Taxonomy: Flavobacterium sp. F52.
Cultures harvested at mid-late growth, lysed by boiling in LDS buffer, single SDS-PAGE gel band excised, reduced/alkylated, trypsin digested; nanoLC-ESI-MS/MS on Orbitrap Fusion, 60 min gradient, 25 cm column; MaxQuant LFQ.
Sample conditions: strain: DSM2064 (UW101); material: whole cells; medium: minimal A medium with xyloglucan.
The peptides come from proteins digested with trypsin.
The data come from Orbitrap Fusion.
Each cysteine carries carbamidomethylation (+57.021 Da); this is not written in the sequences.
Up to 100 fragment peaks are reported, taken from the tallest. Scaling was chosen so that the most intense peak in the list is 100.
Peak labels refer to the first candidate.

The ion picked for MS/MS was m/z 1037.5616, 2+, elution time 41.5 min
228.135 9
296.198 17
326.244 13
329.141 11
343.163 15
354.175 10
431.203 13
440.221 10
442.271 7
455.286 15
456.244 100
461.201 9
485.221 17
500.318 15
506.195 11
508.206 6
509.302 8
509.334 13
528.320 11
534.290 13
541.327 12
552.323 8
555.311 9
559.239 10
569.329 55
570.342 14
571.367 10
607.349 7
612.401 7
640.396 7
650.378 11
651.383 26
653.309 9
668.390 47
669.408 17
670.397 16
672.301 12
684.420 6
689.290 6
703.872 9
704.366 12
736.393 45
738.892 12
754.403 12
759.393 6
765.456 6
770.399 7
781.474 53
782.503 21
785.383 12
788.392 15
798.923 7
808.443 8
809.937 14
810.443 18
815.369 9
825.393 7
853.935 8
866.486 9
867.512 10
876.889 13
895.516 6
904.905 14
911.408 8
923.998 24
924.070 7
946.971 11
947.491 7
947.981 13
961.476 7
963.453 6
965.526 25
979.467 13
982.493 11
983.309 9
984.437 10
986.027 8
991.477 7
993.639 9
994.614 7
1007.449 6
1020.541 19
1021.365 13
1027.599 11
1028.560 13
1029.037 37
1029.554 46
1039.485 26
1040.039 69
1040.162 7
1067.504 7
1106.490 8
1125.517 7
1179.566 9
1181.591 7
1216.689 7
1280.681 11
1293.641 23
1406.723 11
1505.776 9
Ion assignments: 607.349 y6; 736.393 y7; 979.467 y9; 1293.641 y12; 1406.723 y13; 703.872 y13++; 1505.776 y14; 809.937 y15++; 866.486 y16++; 923.998 y17++; 228.135 b2; 343.163 b3; 456.244 b4; 569.329 b5; 668.390 b6; 781.474 b7; 895.516 b8; 961.476 y9-H2O; 650.378 b6-H2O; 651.383 b6-NH3; 965.526 b9-NH3; 640.396 a6; 1028.560 prec-H2O++; 1029.037 prec-NH3++; 326.244 internal-LIV; 455.286 internal-LDLI; 810.443 y15++ isotope
Top candidate: NLDLIVLNSLQDEGAGFKK
How sure: near certain
Other possibilities: none
Modifications: none | Calculated monoisotopic mass: 2073.1106 Da | Neutral mass: 2073.109 Da